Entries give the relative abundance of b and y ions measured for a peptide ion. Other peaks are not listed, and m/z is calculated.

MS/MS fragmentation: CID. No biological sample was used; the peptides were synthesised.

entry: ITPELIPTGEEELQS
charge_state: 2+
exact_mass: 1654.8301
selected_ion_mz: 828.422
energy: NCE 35
MZ: [441.234,554.318,605.278,667.403,791.342,865.503,989.442,1051.567,1102.526,1422.736]
i: [20,90,10,809,30,10,999,20,70,10]
assignment: ["b4","b5","y5","b6","y7","b8","y9","b10","y10","b13"]

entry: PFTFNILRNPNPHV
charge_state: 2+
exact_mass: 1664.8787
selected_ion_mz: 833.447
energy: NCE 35
MZ: [255.145,346.176,352.198,466.241,552.303,563.294,587.328,600.830,607.287,657.851,660.862,677.337,706.378,711.386,720.372,774.907,784.920,946.522,989.557,1059.606,1103.600,1173.649,1200.652,1314.695,1320.717,1411.748,1421.765]
i: [30,30,240,20,20,170,20,20,50,100,50,110,120,150,140,999,130,300,240,80,330,100,40,739,30,20,20]
assignment: ["y2","b3","y3","y4","b9++","y5","y10++","b10++","b5","b11++","y11++","y6","b12++","y12++","b6","b13++","y13++","y8","b8","y9","b9","y10","b10","b11","y11","b12","y12"]

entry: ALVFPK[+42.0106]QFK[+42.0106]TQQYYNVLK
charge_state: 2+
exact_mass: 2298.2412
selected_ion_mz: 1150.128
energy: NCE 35
MZ: [431.265,473.308,636.372,698.424,799.435,826.482,886.473,927.493,934.999,973.551,1008.533,1020.533,1055.552,1058.067,1156.600,1244.704,1326.705,1372.762,1473.774,1500.821,1601.832,1663.884,1771.938,1826.948,1868.990]
i: [10,30,40,20,50,30,20,100,999,30,899,20,60,20,40,20,70,20,90,20,60,20,10,20,110]
assignment: ["b4","y4","y5","b6","y6","b7","y13++","y7","y14++","b8","y15++","b16++","y8","y16++","y9","b10","y10","b11","y11","b12","y12","b13","y13","b14","y14"]